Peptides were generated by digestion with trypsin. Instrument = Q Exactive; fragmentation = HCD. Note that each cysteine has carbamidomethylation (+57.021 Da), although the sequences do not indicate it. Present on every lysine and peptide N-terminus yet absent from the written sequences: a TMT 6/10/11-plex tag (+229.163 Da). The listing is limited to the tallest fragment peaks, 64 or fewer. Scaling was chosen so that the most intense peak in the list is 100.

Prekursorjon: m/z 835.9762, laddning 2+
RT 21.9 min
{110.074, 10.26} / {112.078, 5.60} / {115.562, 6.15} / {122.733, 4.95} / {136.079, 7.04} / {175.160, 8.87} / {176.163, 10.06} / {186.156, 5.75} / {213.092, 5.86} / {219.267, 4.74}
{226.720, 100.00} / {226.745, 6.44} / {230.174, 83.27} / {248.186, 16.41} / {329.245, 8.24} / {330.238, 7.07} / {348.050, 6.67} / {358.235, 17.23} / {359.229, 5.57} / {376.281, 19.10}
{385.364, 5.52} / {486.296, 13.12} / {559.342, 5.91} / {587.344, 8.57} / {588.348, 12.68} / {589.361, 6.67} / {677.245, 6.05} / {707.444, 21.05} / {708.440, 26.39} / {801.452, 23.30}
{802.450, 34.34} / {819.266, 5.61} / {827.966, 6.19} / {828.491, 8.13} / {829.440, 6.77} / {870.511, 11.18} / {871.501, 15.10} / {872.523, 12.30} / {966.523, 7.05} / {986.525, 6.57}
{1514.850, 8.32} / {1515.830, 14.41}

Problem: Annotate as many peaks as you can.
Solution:
mz,ion
136.079,immonium Y
230.174,cleaved tag
330.238,a1
358.235,b1
376.281,y1
486.296,b2
559.342,a3
587.344,b3
707.444,y4
801.452,b5
870.511,y5

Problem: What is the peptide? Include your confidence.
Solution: QQTVDYPSFK
ID confidence: 0.99

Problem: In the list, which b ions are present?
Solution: b1, b2, b3 and b5.